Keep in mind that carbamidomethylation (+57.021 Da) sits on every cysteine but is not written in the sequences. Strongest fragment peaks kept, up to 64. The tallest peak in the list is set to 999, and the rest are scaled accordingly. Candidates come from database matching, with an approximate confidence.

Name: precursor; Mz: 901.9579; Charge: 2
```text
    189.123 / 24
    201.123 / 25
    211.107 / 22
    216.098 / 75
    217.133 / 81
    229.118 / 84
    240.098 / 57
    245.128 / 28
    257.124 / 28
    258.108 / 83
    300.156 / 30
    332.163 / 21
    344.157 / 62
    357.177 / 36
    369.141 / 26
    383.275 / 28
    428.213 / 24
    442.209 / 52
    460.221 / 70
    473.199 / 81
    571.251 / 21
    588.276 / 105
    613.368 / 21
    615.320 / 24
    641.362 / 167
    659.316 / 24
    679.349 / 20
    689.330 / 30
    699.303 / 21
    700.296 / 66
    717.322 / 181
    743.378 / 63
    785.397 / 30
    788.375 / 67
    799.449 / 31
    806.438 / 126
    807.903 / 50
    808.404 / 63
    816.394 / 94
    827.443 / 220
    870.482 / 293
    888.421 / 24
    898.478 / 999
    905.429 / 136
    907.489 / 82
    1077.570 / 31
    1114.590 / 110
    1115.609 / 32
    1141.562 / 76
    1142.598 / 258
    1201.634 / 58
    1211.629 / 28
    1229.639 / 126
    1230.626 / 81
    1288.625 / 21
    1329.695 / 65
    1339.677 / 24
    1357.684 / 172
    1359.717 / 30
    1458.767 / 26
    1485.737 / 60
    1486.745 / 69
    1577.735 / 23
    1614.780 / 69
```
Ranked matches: {"IIREEWAPFSQQEVA": "99%"}
Modified residues: none | Molecular formula: C82H123N21O25 | Precursor mass error: +0.7 ppm | Explained intensity: 80% | Bonds covered: 9 of 14 | Protein: L,D-TPase catalytic domain-containing protein (B9G79_13260, A0A1Z3NAG1) | Residues: 301-315 | Species: Bdellovibrio bacteriovorus | Precursor neutral mass: 1801.901 Da | Stretches of unproven order: I1-R3, P8-F9, V14-A15
Peaks accounted for:
y2: 189.123
int EV-CO: 201.123
int EV-H2O: 211.107
int SQ: 216.098
int PF-CO: 217.133
int EV: 229.118
int QE-H2O: 240.098
int PF: 245.128
int QQ: 257.124
int QE: 258.108
y3-H2O: 300.156
int PFS: 332.163
int SQQ: 344.157
int QEV: 357.177
b3: 383.275
y4-H2O: 428.213
int PFSQ: 460.221
int SQQE: 473.199
int PFSQQ: 588.276
a5: 613.368
b10^2+: 615.320
b5: 641.362
b11^2+: 679.349
int PFSQQE: 717.322
b12^2+: 743.378
a6: 799.449
b13^2+: 807.903
b13^2+ isotope: 808.404
b6: 827.443
a7: 870.482
y8-NH3: 888.421
b7: 898.478
y8: 905.429
b9: 1142.598
a10: 1201.634
b10-H2O: 1211.629
b10: 1229.639
a11: 1329.695
b11-H2O: 1339.677
b11: 1357.684
b12: 1485.737
b12 isotope: 1486.745
b13: 1614.780

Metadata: enzyme=trypsin. The technique used to fragment the peptides was HCD.